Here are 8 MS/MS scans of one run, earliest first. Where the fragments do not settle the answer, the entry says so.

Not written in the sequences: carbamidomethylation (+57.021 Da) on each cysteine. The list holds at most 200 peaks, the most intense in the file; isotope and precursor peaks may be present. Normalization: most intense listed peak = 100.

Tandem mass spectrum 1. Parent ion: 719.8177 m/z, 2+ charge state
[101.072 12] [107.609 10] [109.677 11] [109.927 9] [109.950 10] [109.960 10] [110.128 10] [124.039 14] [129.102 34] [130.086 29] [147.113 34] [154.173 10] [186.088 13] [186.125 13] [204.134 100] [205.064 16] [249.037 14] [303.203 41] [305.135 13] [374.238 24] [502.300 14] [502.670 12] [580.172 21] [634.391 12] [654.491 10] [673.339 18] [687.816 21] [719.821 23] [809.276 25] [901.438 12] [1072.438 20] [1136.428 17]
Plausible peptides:
* GM[Oxidation]VQGM[Oxidation]EDIAGGGGK	outside chance
Annotated peaks:
101.07  imm(Q)
129.10  y1-18
130.09  y1-17
147.11  y1
186.09  int AGG
186.13  y2-18
204.13  y2
205.06  b2
687.82  p-64(2+)
719.82  p(2+)

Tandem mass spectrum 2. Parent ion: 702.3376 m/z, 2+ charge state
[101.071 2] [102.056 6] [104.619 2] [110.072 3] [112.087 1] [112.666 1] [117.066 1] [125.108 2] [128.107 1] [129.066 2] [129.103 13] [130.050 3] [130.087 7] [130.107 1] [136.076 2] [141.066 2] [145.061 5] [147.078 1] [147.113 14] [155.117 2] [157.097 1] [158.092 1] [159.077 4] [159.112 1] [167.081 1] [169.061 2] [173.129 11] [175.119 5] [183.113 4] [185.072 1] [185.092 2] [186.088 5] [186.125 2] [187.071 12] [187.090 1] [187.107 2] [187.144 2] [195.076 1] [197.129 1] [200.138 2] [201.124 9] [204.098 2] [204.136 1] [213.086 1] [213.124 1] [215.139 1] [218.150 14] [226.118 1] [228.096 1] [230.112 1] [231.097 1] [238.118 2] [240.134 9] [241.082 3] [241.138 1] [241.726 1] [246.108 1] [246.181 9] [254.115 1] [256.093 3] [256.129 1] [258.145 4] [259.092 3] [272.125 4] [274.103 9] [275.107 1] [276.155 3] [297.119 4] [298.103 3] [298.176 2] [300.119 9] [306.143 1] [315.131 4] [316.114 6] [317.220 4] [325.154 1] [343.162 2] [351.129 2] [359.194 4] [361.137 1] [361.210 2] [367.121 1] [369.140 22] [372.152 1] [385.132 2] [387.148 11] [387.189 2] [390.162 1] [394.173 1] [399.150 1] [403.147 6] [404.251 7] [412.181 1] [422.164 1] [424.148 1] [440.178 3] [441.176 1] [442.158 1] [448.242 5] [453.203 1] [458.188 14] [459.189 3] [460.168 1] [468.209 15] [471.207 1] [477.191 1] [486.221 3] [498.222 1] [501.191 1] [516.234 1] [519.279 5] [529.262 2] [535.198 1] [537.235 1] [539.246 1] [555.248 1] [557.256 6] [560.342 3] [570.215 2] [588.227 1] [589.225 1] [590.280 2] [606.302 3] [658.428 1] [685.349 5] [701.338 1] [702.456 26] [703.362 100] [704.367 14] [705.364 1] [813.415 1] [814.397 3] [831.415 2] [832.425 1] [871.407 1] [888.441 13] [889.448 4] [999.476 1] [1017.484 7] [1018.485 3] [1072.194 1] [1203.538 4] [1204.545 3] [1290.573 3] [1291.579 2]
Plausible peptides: no confident match

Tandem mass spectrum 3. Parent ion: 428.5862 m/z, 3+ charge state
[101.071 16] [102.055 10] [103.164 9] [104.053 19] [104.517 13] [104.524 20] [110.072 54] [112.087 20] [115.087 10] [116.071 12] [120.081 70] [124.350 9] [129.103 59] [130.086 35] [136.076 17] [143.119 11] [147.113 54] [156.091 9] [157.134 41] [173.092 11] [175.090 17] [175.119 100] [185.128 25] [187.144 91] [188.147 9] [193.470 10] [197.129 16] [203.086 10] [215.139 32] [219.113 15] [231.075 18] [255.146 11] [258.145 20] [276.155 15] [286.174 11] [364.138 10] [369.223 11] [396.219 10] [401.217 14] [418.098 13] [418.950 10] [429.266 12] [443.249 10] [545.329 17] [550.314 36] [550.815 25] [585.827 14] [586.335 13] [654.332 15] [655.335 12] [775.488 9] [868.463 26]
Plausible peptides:
* IATITLNRPER	probable
Source protein: Enoyl-CoA hydratase/isomerase family protein (L490_4237, A0ABR4RIS9)
Protein positions: 35-45
Organism: Bordetella bronchiseptica
Annotated peaks:
102.06  imm(E)
112.09  imm(R-17)
157.13  a2
175.12  y1
185.13  b2
286.17  b3
401.22  y3
443.25  y7(2+)
550.31  y9(2+)
550.82  y9(2+)+i
585.83  y10(2+)
654.33  y5-17
655.34  y5-17+i
868.46  y7-17

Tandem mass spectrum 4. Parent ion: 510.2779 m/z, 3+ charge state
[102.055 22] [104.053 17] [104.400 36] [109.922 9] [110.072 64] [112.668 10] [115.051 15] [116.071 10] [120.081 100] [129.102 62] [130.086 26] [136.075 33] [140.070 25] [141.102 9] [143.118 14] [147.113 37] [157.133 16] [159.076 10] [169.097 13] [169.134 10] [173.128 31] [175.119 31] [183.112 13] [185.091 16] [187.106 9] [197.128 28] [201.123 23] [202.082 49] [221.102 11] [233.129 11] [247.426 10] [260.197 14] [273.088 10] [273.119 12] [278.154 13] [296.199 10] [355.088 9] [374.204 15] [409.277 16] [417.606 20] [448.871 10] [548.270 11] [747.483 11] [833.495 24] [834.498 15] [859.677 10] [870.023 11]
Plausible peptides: no reliable match

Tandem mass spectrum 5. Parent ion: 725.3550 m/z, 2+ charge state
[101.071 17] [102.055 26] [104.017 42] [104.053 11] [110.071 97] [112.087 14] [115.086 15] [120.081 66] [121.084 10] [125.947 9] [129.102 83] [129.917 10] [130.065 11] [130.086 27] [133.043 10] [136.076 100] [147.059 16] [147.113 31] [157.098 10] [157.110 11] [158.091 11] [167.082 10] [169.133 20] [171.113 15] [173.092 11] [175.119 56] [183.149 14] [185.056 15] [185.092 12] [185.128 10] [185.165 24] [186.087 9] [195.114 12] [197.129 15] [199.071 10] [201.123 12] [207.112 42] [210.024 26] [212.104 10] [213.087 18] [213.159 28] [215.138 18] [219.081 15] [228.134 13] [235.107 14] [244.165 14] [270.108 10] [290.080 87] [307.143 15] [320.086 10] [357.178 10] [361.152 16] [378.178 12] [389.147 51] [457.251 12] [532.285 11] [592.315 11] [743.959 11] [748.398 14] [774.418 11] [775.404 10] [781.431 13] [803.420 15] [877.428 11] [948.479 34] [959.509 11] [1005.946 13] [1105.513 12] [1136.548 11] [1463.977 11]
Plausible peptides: unidentified

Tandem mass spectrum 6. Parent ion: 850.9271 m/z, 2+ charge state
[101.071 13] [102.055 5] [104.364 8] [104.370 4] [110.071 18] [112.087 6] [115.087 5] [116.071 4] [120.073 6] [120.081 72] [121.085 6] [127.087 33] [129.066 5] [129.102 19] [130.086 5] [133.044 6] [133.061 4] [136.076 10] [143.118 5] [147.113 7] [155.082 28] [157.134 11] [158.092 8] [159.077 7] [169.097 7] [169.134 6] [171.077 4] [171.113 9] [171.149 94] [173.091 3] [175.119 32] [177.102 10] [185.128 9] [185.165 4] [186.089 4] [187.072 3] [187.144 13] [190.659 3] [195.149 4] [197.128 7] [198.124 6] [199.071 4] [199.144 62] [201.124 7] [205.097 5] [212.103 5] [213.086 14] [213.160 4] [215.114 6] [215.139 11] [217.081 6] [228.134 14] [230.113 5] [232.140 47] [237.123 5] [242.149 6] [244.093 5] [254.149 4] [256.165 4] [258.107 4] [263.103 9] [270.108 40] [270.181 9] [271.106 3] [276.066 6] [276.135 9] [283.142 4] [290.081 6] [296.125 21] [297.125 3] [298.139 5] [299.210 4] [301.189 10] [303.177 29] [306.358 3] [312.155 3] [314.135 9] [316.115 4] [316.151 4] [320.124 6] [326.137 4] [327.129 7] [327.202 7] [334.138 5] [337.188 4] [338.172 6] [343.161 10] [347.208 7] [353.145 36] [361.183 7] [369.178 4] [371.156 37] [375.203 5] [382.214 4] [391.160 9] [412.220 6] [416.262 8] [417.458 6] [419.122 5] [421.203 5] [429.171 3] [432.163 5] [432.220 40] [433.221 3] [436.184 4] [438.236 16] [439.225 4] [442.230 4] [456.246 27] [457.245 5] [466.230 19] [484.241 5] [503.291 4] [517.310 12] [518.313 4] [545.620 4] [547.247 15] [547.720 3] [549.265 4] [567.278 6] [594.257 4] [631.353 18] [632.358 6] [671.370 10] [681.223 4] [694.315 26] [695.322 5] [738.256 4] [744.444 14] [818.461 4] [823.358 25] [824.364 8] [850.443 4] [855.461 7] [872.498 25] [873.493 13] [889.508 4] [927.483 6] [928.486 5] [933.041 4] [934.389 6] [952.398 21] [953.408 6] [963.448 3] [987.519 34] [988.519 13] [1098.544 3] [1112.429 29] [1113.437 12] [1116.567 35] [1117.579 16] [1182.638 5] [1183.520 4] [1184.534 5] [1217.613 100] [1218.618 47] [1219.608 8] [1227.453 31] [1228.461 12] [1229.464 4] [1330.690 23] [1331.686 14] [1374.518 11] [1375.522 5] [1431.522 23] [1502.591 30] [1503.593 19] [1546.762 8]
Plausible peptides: not identified
Seems to contain ions of: VVAGFDCEEFDAEGR, charge 2, m/z 850.86; its peaks: y1 175.12, b2 199.14, y2 232.14, b3 270.18, b4 327.20, y3 361.18, y4 432.22, y5 547.25, y6 694.32, y7 823.36, y8 952.40, y9 1112.43, y10 1227.45, y11 1374.52, y13 1502.59

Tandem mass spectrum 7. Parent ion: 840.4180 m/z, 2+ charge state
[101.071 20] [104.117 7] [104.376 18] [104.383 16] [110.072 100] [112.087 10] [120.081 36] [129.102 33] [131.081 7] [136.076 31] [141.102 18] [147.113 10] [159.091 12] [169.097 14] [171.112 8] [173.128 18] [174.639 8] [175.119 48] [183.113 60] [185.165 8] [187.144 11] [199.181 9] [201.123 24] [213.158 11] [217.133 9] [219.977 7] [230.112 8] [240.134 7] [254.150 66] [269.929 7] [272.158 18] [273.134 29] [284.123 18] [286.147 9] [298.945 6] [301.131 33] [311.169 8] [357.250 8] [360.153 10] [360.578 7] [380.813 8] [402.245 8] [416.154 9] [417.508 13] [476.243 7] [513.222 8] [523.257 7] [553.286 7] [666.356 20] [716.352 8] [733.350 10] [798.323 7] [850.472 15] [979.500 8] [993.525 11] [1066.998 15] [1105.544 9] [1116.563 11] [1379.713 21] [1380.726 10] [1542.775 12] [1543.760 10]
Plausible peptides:
* HYDATVIVDQLYSR	favoured
Annotated peaks:
101.07  imm(Q)
110.07  imm(H)
112.09  imm(R-17)
136.08  imm(Y)
175.12  y1
254.15  int ATV-18
272.16  int ATV
273.13  a2
301.13  b2
416.15  b3
666.36  y5
993.53  y8
1379.71  y12
1380.73  y12+i
1542.78  y13

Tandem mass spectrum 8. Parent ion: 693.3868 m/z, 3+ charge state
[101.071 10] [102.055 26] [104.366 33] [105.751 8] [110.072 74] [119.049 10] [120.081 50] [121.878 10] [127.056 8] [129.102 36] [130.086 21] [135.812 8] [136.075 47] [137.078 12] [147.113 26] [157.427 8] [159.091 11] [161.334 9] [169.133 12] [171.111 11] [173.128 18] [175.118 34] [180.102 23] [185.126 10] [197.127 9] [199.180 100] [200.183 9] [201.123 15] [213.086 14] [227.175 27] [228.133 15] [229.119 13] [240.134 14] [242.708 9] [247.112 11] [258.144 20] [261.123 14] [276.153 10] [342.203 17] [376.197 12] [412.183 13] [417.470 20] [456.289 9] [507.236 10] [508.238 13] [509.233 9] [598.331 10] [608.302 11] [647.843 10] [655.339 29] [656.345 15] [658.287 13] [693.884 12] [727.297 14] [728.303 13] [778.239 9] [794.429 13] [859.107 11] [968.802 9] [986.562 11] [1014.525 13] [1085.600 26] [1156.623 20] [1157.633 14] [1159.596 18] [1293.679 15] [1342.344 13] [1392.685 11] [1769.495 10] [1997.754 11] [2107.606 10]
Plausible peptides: none found

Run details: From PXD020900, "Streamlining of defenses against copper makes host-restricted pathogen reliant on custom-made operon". organism=Bordetella bronchiseptica. Experimental condition: material: cells; medium: Stainer-Scholte medium. Enzyme used for proteolysis: trypsin. Acquisition instrument: Q Exactive.